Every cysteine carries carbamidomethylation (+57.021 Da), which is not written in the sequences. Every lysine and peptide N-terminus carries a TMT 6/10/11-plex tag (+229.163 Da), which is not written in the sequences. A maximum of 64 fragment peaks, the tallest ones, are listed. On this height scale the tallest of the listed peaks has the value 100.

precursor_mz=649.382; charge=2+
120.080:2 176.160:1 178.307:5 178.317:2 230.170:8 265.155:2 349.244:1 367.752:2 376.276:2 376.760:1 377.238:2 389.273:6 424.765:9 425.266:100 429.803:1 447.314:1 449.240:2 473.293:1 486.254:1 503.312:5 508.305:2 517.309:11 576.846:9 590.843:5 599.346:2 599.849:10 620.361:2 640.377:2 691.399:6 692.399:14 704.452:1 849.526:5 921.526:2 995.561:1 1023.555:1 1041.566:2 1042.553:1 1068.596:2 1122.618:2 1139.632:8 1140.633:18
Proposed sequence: FKDPSFV (confidence 85%)
Mods: only the fixed ones | Chemical formula: C57[13C]8H98N10[15N]2O15 | Theoretical neutral mass: 1296.7484 Da | Cleavages seen: 4 of 6 | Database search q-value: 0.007
What each peak is:
* 265.155 = y2
* 449.240 = y4
* 921.526 = y6
* 377.238 = b1
* 849.526 = b3
* 517.309 = b5++
* 590.843 = b6++
* 508.305 = b5-H2O++
* 349.244 = a1
* 640.377 = prec-H2O++
* 120.080 = immonium F
* 230.170 = tag ion

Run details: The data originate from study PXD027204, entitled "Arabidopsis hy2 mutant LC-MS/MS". The sample was taken from Arabidopsis thaliana. Recorded for this sample: strain: Col-4; material: seedlings; genotype: wild type; medium: half-strength Murashige and Skoog, 1% sucrose, agar; fraction: 5. Proteolysis: trypsin. The mass spectrometer used was Orbitrap Fusion Lumos, with HCD as the fragmentation method.